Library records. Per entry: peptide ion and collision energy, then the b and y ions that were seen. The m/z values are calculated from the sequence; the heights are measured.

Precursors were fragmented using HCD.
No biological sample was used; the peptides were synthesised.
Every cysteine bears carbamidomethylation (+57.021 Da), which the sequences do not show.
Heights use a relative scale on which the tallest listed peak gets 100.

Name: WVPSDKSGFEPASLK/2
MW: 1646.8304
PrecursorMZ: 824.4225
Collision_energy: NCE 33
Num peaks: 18
147.1128 14 y1
260.1969 8 y2
286.1550 11 b2
347.2289 12 y3
418.2660 1 y4
515.3188 46 y5
532.2928 5 y10++
589.8062 6 y11++
633.3223 14 y12++
644.3614 8 y6
681.8486 100 y13++
731.3828 5 y14++
791.4298 5 y7
935.4833 36 y9
1063.5782 10 y10
1178.6052 8 y11
1265.6372 10 y12
1362.6899 38 y13

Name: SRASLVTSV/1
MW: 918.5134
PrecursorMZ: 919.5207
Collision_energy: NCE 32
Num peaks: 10
244.1404 69 b2
306.1660 37 y3
315.1775 44 b3
402.2096 27 b4
405.2344 19 y4
515.2936 46 b5
614.3621 73 b6
715.4097 54 b7
802.4418 100 b8
832.4887 15 y8

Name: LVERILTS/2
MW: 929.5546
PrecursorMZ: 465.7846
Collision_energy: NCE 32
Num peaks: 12
106.0499 10 y1
207.0975 23 y2
213.1598 16 b2
249.6554 4 b4++
306.1974 3 b5++
498.3035 19 b4
589.3668 11 y5
611.3875 29 b5
718.4094 100 y6
724.4716 36 b6
817.4778 41 y7
825.5193 4 b7

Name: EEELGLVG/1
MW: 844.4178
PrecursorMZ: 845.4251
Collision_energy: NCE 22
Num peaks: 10
175.1077 1 y2
259.0925 5 b2
345.2133 2 y4
388.1351 12 b3
458.2973 10 y5
501.2191 12 b4
558.2406 25 b5
587.3399 4 y6
671.3246 100 b6
770.3931 99 b7

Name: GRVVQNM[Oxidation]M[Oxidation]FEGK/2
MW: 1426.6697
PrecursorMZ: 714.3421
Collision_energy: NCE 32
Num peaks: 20
147.1128 29 y1
204.1343 100 y2
214.1299 9 b2
313.1983 6 b3
327.6877 6 b6++
333.1768 29 y3
401.2054 31 b7++
412.2667 29 b4
474.7231 6 b8++
480.2453 23 y4
540.3253 26 b5
548.2573 3 b9++
627.2807 6 y5
654.3682 23 b6
801.4036 17 b7
948.4390 11 b8
1016.4176 6 y8
1095.5074 9 b9
1224.5500 14 b10
1281.5714 9 b11

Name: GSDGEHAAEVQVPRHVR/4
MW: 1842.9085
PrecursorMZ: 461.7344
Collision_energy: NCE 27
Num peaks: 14
145.0608 8 b2
175.1190 3 y1
382.2379 1 y6++
446.2672 4 y7++
466.9286 17 y12+++
495.8014 6 y8++
509.9428 3 y13+++
528.9500 38 y14+++
560.3227 7 y9++
567.2923 100 y15+++
595.8412 16 y10++
596.3030 5 y16+++
631.3598 18 y11++
699.8893 2 y12++

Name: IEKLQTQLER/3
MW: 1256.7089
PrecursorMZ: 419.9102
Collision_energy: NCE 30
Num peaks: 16
175.1190 34 y1
243.1339 13 b2
304.1616 25 y2
323.6796 1 y5++
357.2133 2 b6++
371.2289 30 b3
417.2456 65 y3
484.3130 4 b4
508.2984 66 y8++
545.3042 41 y4
572.8196 54 y9++
646.3519 87 y5
713.4192 2 b6
774.4105 83 y6
841.4778 2 b7
887.4945 100 y7